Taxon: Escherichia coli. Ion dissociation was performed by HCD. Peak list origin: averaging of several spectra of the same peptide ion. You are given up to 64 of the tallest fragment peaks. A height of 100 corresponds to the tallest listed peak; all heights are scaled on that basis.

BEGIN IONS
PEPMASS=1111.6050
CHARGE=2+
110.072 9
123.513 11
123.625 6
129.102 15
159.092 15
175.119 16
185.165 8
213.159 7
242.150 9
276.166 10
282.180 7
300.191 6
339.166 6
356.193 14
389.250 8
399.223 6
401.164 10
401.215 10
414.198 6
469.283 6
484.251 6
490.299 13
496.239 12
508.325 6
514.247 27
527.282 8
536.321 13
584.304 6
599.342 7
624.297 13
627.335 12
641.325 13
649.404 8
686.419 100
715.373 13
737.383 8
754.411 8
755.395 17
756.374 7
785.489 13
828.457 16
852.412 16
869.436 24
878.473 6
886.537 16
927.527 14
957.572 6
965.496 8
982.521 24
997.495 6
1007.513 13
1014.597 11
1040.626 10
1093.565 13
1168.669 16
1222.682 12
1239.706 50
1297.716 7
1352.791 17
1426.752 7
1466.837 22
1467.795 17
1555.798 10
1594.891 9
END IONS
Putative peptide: IDIGDLQN[+0.9840]LQPGATVPVTLTR (prob. 98%)
Modifications: deamidation on N8
Formula: C97H164N26O33
Calculated monoisotopic mass: 2221.1954 Da
Bonds covered: 15 of 20
Protein match: Aconitate hydratase A (acnA, P25516)
Fragment annotation: 175.119: y1; 242.150: LQ internal; 276.166: y2; 389.250: y3; 399.223: b4; 401.164: DIGD internal; 414.198: GDLQ internal; 490.299: y4; 496.239: b5-18; 514.247: b5; 599.342: a6; 627.335: b6; 686.419: y6; 737.383: b7-18; 755.395: b7; 785.489: y7; 852.412: b8-18; 886.537: y8; 957.572: y9; 965.496: b9-18; 1014.597: y10; 1222.682: y12-17; 1239.706: y12; 1352.791: y13